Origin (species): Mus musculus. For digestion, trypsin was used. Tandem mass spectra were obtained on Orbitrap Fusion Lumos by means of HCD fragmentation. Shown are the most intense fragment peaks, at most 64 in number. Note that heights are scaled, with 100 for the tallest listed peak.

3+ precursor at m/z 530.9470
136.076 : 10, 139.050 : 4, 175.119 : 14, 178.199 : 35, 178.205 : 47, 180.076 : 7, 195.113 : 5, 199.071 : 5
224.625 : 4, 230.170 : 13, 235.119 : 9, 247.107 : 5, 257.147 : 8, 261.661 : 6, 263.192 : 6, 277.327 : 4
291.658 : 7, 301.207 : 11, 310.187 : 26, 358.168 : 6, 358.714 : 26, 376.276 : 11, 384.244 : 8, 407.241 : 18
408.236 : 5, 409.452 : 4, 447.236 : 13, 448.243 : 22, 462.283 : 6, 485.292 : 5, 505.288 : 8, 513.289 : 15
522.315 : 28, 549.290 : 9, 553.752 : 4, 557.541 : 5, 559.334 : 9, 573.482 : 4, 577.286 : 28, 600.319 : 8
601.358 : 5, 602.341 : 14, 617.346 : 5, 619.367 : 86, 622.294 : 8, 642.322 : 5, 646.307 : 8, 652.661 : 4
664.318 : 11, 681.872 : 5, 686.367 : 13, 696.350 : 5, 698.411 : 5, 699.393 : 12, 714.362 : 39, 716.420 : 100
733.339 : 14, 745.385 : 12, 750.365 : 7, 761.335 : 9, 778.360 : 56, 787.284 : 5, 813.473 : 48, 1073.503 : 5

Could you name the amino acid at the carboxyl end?
Arginine, i.e. R.

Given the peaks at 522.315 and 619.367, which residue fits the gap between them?
Delta = 97.052; match: proline (P) (residue mass 97.053).

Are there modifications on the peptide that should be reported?
Yes, this peptide has a TMT 6/10/11-plex tag on the N-terminus and oxidation on M2.

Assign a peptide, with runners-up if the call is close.
[TMT6plex]-AM[Oxidation]ESNPPPPHIR, 0.99

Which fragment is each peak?
716.420 [y_6]; 619.367 [y_5]; 778.360 [b_5]; 813.473 [y_7]; 714.362 [b_5-CH4SO]; 577.286 [b_3]; 522.315 [y_4]; 358.714 [y_6^2+]; 310.187 [y_5^2+]; 448.243 [b_2]; 407.241 [y_7^2+]; 513.289 [b_3-CH4SO]; 175.119 [y_1]; 602.341 [y_5-NH3]; 230.170 [intact tag]; 699.393 [y_6-NH3]; 301.207 [b_1]; 664.318 [b_4]; 549.290 [a_3]; 235.119 [PH internal]; 761.335 [b_5-NH3]; 505.288 [y_4-NH3]; 600.319 [b_4-CH4SO]; 384.244 [b_2-CH4SO]; 646.307 [b_4-H2O]; 750.365 [a_5]; 261.661 [y_4^2+]; 195.113 [PP internal]; 408.236 [y_3-NH3]